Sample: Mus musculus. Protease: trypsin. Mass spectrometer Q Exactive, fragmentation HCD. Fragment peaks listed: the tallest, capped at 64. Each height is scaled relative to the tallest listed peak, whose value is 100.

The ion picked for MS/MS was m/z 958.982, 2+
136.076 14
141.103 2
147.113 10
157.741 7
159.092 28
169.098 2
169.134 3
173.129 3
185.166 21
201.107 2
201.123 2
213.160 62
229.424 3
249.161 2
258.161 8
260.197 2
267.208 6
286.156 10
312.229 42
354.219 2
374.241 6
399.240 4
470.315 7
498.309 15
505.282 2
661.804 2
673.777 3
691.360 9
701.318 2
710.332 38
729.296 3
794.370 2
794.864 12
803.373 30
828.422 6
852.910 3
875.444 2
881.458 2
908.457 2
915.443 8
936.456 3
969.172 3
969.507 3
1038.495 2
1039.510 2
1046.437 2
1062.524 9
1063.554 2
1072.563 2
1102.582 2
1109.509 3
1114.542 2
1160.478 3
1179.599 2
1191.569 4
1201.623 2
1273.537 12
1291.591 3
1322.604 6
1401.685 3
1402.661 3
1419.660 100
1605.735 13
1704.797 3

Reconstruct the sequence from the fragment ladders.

Precursor (2+) at m/z 958.982: neutral mass 1915.949 Da.

y ions in order from the C-terminus, measured from water plus a proton (19.018):
y1 147.113: +128.095 = K
y2 260.197: +113.084 = L/I
y3 374.241: +114.044 = N
y4 505.282: +131.041 = M
y5 691.360: +186.078 = W
y6 828.422: +137.062 = H
y7 915.443: +87.021 = S
y8 1062.524: +147.081 = F
y9 1191.569: +129.045 = E
y10 1322.604: +131.035 = M
y11 1419.660: +97.056 = P
y12 1605.735: +186.075 = W
y13 1704.797: +99.062 = V
Gap between the last y ion and the whole peptide (MH+): 212.16 = a gap (could be L/I + V, in either order)

b ladder from the N-terminus, baseline proton = 1.007:
b2 213.160: +212.153 = a gap (could be L/I + V, in either order)
b3 312.229: +99.069 = V
b4 498.309: +186.080 = W

Sequence with mass gaps: [212.153 Da]VWPMEFSHWMNLK. I and L are not distinguished.

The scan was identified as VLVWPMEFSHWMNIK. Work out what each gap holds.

- VL: calculated 212.152, observed 212.153
Peptide mass: 1915.948 Da (calculated).

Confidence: 99%
Ion assignments:
147.113 → y1+
260.197 → y2+
374.241 → y3+
505.282 → y4+
691.360 → y5+
828.422 → y6+
915.443 → y7+
1062.524 → y8+
1191.569 → y9+
1322.604 → y10+
661.804 → y10++
1419.660 → y11+
710.332 → y11++
1605.735 → y12+
803.373 → y12++
1704.797 → y13+
852.910 → y13++
213.160 → b2+
312.229 → b3+
498.309 → b4+
794.370 → y12-H2O++
794.864 → y12-NH3++
185.166 → a2+
470.315 → a4+
258.161 → int(VW-CO)
286.156 → int(VW)
399.240 → int(LVW)
159.092 → Imm-W